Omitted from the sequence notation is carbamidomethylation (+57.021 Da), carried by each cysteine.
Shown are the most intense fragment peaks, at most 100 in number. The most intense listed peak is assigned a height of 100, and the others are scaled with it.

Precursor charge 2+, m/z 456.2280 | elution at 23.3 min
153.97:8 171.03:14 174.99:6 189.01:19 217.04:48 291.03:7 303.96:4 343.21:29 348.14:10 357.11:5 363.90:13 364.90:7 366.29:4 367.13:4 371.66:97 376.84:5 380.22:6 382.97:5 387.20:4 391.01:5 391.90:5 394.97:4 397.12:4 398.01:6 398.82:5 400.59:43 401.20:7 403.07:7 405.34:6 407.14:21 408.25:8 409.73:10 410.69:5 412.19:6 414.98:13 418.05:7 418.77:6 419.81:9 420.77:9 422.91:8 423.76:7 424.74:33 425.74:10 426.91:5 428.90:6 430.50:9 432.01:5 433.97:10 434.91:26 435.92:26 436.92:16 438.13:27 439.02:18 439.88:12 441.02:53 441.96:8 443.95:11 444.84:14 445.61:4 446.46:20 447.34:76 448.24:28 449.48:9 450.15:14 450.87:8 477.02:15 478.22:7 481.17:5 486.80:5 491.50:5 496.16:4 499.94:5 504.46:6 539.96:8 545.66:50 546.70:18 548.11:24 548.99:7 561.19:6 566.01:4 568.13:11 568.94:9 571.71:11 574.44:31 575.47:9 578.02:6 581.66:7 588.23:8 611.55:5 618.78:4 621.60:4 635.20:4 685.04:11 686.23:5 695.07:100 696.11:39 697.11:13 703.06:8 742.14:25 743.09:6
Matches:
1. SEFASVGSK [favoured]
Precursor neutral mass: 910.441 Da
Fragment annotation: [(695.07, "y7"), (447.34, "parent-H2O^2"), (217.04, "b2"), (696.11, "y7+i"), (434.91, "b4"), (548.11, "y6"), (189.01, "a2"), (477.02, "y5"), (363.90, "b3"), (348.14, "y7^2"), (548.99, "y6+i"), (291.03, "y3")]

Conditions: Digestion protease: trypsin. Fragmented by CID. Fragment m/z values are accurate only to about 0.5.